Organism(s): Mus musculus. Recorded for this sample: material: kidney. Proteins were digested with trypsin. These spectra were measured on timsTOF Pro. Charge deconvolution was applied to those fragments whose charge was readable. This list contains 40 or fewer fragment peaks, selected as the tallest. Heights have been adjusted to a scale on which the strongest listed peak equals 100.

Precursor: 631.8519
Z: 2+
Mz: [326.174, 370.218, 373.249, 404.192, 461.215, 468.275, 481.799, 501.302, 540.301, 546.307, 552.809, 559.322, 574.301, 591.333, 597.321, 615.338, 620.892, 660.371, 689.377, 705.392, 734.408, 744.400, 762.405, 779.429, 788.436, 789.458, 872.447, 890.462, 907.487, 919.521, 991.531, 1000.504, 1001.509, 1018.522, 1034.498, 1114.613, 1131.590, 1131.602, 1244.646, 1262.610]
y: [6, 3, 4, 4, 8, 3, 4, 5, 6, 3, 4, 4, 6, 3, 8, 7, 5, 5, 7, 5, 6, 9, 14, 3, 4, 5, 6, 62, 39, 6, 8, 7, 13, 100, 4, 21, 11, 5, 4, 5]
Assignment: ETIK[+86.0368]GFQQIL
Estimated probability: 90%
Precursor error: -2.0 ppm; Explained intensity: 65%; Source protein: ATP synthase F(1) complex catalytic subunit beta, mitochondrial (Atp5f1b, P56480); Location: 486-495; Organism: Mus musculus; Measured neutral mass: 1261.689 Da; Order not fixed by the main ion series: E1-I3
Interpreted peaks:
373.25 y(3) +QIL
501.30 y(4) +Q
705.39 y(6) +GF
919.52 y(7) +K[+86.0368]
615.34 b(5)
762.41 b(6) +F
890.46 b(7) +Q
1018.52 b(8) +Q
1131.60 b(9) +I
326.17 b(3)-H2O
540.30 b(4)-H2O
597.32 b(5)-H2O
744.40 b(6)-H2O
872.45 b(7)-H2O
1000.50 b(8)-H2O
1001.51 b(8)-NH3
734.41 a(6)
404.19 internal FQQ
461.22 internal GFQQ